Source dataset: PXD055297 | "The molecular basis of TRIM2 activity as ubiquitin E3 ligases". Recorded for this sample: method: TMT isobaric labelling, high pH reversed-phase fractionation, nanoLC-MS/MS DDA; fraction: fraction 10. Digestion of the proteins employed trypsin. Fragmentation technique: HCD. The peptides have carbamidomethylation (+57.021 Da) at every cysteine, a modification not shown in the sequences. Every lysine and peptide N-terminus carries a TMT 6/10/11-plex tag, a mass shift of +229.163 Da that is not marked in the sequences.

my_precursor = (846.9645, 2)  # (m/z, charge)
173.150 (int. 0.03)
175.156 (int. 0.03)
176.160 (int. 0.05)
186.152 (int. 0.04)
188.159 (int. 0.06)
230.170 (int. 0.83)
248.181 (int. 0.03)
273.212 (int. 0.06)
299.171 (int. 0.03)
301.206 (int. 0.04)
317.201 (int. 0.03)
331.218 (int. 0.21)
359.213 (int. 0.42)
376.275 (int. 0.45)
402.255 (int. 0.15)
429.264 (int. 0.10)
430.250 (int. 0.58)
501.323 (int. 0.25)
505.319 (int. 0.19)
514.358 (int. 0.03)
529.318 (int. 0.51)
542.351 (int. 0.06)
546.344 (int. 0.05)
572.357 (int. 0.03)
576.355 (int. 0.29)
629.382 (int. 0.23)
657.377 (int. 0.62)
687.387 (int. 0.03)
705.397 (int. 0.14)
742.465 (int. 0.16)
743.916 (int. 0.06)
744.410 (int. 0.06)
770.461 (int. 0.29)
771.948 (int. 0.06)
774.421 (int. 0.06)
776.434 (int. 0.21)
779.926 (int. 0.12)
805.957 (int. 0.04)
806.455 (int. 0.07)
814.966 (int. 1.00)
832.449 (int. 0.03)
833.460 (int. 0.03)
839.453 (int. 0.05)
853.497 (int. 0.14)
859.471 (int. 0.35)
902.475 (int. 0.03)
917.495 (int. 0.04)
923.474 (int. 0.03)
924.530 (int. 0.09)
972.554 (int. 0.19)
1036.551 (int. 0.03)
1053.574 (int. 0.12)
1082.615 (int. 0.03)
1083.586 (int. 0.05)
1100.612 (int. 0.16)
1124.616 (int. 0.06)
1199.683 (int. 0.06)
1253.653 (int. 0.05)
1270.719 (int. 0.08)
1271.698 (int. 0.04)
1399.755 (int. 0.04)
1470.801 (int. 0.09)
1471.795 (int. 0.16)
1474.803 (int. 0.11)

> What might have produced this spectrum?
#1 EAVQLM(+15.99)AEAEK: 0.99

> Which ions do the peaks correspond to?
230.170 cleaved tag; 299.171 AVQ internal; 331.218 a1+; 359.213 b1+; 376.275 y1+; 402.255 a2+; 430.250 b2+; 501.323 a3+; 505.319 y2+; 529.318 b3+; 576.355 y3+; 629.382 a4+; 657.377 b4+; 687.387 y4-H2O+; 705.397 y4+; 742.465 a5+; 770.461 b5+; 776.434 y5+; 814.966 precursor-CH4SO++; 853.497 b6-CH4SO+; 859.471 y6-CH4SO+; 917.495 b6+; 923.474 y6+; 924.530 b7-CH4SO+; 972.554 y7-CH4SO+; 1036.551 y7+; 1053.574 b8-CH4SO+; 1100.612 y8-CH4SO+; 1124.616 b9-CH4SO+; 1199.683 y9-CH4SO+; 1253.653 b10-CH4SO+; 1270.719 y10-CH4SO+

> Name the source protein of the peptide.
Beta-soluble NSF attachment protein (NAPB, Q9H115, Homo sapiens), residues 9 to 19 (shared; other genes: 1).

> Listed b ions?
b1, b2, b3, b4, b5 and b6.